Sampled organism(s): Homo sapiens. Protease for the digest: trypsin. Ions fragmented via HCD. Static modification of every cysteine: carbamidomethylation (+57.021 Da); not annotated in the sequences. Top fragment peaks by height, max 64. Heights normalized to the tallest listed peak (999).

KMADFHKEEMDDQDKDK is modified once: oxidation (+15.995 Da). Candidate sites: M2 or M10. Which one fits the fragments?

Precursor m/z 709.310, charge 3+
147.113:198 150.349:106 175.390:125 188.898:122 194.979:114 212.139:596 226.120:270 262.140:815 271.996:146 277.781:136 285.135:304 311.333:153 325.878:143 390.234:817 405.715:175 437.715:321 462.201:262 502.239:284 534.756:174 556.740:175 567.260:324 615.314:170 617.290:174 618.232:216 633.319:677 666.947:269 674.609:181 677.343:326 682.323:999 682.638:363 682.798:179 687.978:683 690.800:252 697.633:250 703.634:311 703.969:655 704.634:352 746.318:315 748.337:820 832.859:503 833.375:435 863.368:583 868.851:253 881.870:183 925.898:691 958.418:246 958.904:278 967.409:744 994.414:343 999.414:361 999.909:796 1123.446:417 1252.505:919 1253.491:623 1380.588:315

Checked against y13²⁺ at 832.859, y15²⁺ at 925.898 and y10 at 1252.505: M2 fits, no fit for M10. The site turns out to be M2: KM[Oxidation]ADFHKEEMDDQDKDK.

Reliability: 99%
Fragment ions: 147.113 is y1; 262.140 is y2; 390.234 is y3; 633.319 is y5; 748.337 is y6; 863.368 is y7; 994.414 is y8; 1123.446 is y9; 1252.505 is y10; 1380.588 is y11; 690.800 is y11²⁺; 832.859 is y13²⁺; 925.898 is y15²⁺; 999.414 is y16²⁺; 462.201 is b4; 746.318 is b6; 437.715 is b7²⁺; 502.239 is b8²⁺; 868.851 is b14²⁺; 615.314 is y5-H2O; 618.232 is y10-NH3²⁺; 881.870 is y14-NH3²⁺; 967.409 is y16-CH4SO²⁺; 212.139 is b2-CH4SO; 687.978 is precursor-CH4SO³⁺; 703.634 is precursor-NH3³⁺; 285.135 is int(FH); 703.969 is precursor-NH3³⁺ 13C; 999.909 is y16²⁺ 13C